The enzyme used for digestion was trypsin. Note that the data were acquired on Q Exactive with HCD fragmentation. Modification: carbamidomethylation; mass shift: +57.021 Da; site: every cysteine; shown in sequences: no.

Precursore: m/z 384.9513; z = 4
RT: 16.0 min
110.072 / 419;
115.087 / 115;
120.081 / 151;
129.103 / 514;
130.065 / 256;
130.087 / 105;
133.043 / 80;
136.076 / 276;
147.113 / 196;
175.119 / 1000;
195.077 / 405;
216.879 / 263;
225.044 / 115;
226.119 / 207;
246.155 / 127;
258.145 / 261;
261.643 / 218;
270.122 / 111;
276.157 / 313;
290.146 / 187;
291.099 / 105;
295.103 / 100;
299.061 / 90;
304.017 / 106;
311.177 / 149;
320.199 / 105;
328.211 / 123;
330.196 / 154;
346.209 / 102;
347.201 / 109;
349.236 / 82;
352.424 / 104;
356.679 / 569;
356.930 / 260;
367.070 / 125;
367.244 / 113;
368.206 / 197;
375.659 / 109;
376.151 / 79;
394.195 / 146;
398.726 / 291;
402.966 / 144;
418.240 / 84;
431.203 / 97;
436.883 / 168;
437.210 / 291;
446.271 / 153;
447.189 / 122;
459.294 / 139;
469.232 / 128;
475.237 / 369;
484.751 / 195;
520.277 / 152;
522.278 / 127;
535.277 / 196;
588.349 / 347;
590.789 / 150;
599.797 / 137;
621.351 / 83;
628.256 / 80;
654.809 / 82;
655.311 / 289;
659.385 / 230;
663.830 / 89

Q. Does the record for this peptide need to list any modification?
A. Yes. Present: deamidation on Q4.

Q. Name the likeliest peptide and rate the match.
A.
* LPQQ[Deamidated]TGDHAGIKDR: probable
* LPQ[Deamidated]QTGDHAGIKDR: unlikely
Same sequence; the site is what is uncertain.

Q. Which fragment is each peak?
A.
mz,ion
175.119,y1
356.679,y13++++
110.072,imm. H
475.237,y13+++
588.349,y5
398.726,y7++
655.311,y12-NH3++
356.930,y13++++ iso1
659.385,y6
535.277,y10++
484.751,y9++
290.146,y2
330.196,y6++
590.789,y11-H2O++
599.797,y11++
663.830,y12++
418.240,y3
628.256,PQQ[Deamidated]TGD internal